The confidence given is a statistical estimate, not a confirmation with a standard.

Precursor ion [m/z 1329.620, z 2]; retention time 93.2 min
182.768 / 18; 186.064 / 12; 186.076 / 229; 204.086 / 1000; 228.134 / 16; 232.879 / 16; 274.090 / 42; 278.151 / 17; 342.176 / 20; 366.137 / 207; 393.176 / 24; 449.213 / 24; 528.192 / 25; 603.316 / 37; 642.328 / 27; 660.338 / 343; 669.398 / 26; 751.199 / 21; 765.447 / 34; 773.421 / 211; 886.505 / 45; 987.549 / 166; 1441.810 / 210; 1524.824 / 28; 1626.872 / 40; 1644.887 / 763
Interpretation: LNN[Glycan:HexNAc2Hex5]ITIIGPLDMK - 90%
Modified residues: an N-glycan of composition HexNAc2Hex5 on N3 | Molecular formula: C110H188N18O54S | Calculated monoisotopic mass: 2657.2239 Da | Cleavages seen: 9 of 12 | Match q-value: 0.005 | Protein's organism: Homo sapiens | Residues the ladder does not order: L1-N2, P9-L10, M12-K13
Assignments:
mz,ion
186.076,oxonium HexNAc-H2O
204.086,oxonium HexNAc
228.134,b2
278.151,y2
342.176,b3
366.137,oxonium HexHexNAc
393.176,y3
528.192,oxonium Hex2HexNAc
603.316,y5
642.328,y6-H2O
660.338,y6
669.398,b6
765.447,b7-NH3
773.421,y7
886.505,y8
987.549,y9
1441.810,Y0
1644.887,Y1

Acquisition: Source species: Homo sapiens. The sample: material: brain tissue, Brodmann area 39; extract: sarkosyl-insoluble fraction; clinical group: progressive supranuclear palsy. The proteins had been digested by trypsin. Precursors were fragmented using HCD; instrument: Q Exactive HF.